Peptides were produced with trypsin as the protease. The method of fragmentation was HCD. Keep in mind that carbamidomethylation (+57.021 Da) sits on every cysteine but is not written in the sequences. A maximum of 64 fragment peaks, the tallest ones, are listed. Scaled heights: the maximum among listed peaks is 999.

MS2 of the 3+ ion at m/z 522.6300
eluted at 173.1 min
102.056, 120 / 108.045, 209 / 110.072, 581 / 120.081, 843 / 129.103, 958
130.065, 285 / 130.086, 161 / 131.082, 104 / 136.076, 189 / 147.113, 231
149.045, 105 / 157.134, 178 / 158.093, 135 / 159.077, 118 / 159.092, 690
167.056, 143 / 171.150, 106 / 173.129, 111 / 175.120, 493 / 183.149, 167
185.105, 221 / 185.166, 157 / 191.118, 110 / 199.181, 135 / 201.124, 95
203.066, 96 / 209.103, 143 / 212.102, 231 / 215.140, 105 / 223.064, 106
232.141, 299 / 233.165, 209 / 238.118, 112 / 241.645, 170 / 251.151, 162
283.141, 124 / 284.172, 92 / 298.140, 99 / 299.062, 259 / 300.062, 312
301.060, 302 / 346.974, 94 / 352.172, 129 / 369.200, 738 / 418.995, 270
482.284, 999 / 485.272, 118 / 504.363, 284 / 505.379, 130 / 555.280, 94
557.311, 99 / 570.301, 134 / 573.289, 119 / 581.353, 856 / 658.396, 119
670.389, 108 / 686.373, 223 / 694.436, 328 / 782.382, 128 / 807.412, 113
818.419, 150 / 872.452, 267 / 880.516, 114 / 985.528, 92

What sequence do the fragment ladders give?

The precursor appears at m/z 522.6300 with charge 3+; its neutral mass is 1564.868 Da.

Start at 19.018 (water plus a proton) and follow the y series from the C-terminus:
y1 175.120: +156.102 = R
y2 232.141: +57.021 = G
y3 369.200: +137.059 = H
y4 482.284: +113.084 = L/I
y5 581.353: +99.069 = V
y6 694.436: +113.083 = L/I
y7 880.516: +186.080 = W
Step from the last y ion to MH+: 685.36 = an unassigned stretch

The b ladder begins at 1.007 (a proton) and is read from the N-terminus:
b2 203.066: +202.059 = a gap consistent with A + M, or D + S
b? 573.289: +370.223 = an unassigned stretch
b? 686.373: +113.084 = L/I
b? 872.452: +186.079 = W
b? 985.528: +113.076 = L/I

From these steps alone: [202.059 Da][370.223 Da]LWLVLHGR. Any L could be I.

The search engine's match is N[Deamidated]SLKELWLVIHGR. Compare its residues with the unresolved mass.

202.059 Da is N[Deamidated]S, whose residues add up to 202.059.
370.223 Da is LKE, whose residues add up to 370.222.
The peptide's calculated mass is 1564.873 Da.

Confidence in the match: 0.99
Marked peaks: 482.284 is y(4); 581.353 is y(5); 369.200 is y(3); 159.092 is immonium W; 110.072 is immonium H; 175.120 is y(1); 694.436 is y(6); 232.141 is y(2); 872.452 is b(7); 686.373 is b(6); 185.105 is y(3)^2; 241.645 is y(4)^2; 251.151 is IH internal; 158.093 is y(1)-NH3; 352.172 is y(3)-NH3; 102.056 is immonium E; 573.289 is b(5); 880.516 is y(7); 173.129 is SL-CO internal; 298.140 is b(3)-H2O; 557.311 is KELW internal; 203.066 is b(2); 201.124 is SL internal; 555.280 is b(5)-H2O; 985.528 is b(8)